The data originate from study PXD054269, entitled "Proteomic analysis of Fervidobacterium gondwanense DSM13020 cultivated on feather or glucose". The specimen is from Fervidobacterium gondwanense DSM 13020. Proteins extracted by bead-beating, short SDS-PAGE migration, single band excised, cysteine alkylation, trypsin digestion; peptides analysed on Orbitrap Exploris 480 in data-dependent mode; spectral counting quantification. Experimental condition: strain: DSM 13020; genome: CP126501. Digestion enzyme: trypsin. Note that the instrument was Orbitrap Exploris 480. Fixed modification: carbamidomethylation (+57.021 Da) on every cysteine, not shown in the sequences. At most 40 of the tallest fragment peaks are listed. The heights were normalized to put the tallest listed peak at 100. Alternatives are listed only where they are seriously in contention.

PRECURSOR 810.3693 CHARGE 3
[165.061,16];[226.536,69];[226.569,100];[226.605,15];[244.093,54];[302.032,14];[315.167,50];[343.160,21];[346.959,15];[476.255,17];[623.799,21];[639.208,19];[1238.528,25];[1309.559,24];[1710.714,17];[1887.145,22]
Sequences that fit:
- GADVIYTDVWASM(ox)GEEDKAAER [60%]
Measured neutral mass: 2428.086 Da
Peaks accounted for: y11 at 1238.528 | y12 at 1309.559 | b3 at 244.093 | b4 at 343.160 | a4 at 315.167